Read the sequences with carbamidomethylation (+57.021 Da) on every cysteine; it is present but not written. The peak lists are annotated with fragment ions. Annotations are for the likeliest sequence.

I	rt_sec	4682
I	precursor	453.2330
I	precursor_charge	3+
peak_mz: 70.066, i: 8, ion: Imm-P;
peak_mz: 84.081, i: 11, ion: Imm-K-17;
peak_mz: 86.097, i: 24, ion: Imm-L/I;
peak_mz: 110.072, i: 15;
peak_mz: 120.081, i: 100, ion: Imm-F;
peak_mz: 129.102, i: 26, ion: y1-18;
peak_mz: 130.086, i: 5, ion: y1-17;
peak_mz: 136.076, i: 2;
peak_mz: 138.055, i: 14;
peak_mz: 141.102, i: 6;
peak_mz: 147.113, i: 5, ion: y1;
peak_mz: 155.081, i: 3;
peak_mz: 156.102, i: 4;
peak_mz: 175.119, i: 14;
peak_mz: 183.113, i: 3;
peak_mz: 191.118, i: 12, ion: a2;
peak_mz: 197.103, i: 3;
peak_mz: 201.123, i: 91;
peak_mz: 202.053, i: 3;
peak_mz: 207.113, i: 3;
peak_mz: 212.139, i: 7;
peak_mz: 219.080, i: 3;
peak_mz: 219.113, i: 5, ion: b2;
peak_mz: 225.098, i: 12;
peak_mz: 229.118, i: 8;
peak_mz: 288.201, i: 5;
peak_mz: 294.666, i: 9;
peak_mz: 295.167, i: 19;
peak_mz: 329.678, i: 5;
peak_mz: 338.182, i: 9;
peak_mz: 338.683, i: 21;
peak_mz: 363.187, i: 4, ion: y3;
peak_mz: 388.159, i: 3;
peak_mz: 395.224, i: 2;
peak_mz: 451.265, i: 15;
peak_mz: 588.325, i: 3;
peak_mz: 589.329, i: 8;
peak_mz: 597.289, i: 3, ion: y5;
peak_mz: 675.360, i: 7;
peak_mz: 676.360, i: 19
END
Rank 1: FAM[Oxidation]KPGLSFSEK
Probability correct: 90%
Alternatives: n/a
Mods: oxidation on M3
Chemical formula: C62H96N14O18S
Precursor mass error: +1.8 ppm
Matched intensity: 39%
Cleavages seen: 4 of 11
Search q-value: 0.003
Neutral mass: 1356.677 Da

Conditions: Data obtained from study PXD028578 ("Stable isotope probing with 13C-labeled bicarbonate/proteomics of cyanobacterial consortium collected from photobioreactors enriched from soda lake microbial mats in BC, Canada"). Cell pellets lysed in SDT buffer with bead beating and heating; FASP tryptic digestion; nanoLC on 50 cm PepMap C18 column, 260 min gradient, Q Exactive Plus Orbitrap; 13C/12C of peptides by Calis-p. Experimental condition: organism: cyanobacterial consortium (Candidatus Phormidium alkaliphilum with heterotrophic bacteria); material: cell pellet; treatment: 13C-bicarbonate (2% 13C); setting: stirred photobioreactor, 16:8 h light:dark. Proteolytic enzyme: trypsin. The fragmentation method was HCD.